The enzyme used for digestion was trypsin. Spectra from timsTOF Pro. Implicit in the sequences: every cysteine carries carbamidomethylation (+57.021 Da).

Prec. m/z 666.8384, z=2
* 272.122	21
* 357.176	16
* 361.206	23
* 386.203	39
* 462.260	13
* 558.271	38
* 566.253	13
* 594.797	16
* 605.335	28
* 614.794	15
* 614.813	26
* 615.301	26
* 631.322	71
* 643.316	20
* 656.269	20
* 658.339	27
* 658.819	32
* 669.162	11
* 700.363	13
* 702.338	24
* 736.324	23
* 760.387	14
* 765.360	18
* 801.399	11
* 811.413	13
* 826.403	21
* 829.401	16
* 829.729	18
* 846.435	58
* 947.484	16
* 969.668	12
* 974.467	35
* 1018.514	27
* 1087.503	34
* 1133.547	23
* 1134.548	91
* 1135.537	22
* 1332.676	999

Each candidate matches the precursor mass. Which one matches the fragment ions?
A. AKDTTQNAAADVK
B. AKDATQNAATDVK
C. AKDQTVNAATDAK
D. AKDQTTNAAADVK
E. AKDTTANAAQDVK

B, AKDATQNAATDVK. The number of matched b and y ions is 5 for A, 10 for B, 4 for C, 5 for D and 6 for E.

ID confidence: firm
Peak annotations: {"361.21": "y3+", "386.20": "b4+", "462.26": "y4+", "558.27": "y11-H2O++", "615.30": "b6+", "631.32": "y12++", "658.34": "p-NH3++", "700.36": "y7-H2O+", "829.40": "y8-NH3+", "846.44": "y8+", "947.48": "y9+", "1018.51": "y10+", "1087.50": "b11+", "1133.55": "y11+", "1332.68": "p+"}